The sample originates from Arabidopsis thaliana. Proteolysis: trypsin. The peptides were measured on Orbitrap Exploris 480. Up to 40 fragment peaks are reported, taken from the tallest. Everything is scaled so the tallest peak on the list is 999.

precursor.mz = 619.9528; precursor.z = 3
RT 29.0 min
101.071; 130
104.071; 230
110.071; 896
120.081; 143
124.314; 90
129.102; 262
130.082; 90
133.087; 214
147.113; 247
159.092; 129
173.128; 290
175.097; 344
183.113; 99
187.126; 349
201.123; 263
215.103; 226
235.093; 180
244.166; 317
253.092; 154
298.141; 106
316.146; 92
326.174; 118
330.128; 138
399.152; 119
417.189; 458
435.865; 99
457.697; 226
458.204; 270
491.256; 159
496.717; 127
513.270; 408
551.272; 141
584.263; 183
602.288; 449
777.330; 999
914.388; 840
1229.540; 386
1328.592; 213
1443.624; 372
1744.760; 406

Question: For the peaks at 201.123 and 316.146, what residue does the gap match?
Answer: Between the peaks lies a gap of 115.023, matching aspartate (D), for which the residue mass is 115.027.

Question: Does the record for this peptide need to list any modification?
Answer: None to report.

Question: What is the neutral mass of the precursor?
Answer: Evaluating 3 × (m/z − 1.00728) gives 1856.837 Da.

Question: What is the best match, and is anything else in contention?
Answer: ISDVDVSDIHGGMDQNR - very strong, 99%

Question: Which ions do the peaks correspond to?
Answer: Q immonium = 101.071; H immonium = 110.071; a2 = 173.128; b2-H2O = 183.113; b2 = 201.123; internal DV = 215.103; b3-H2O = 298.141; b3 = 316.146; internal DVD = 330.128; y8++ = 457.697; y7 = 777.330; y8 = 914.388; y11 = 1229.540; y12 = 1328.592; y13 = 1443.624; y16 = 1744.760

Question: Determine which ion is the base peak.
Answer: The peak at m/z 777.330 belongs to y7, i.e. the last 7 residues (GGMDQNR), charge 1+.

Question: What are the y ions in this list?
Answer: y7, y8, y11, y12, y13 and y16.

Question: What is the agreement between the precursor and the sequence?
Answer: Since the calculated m/z is 619.9514, the error works out to +2.3 ppm.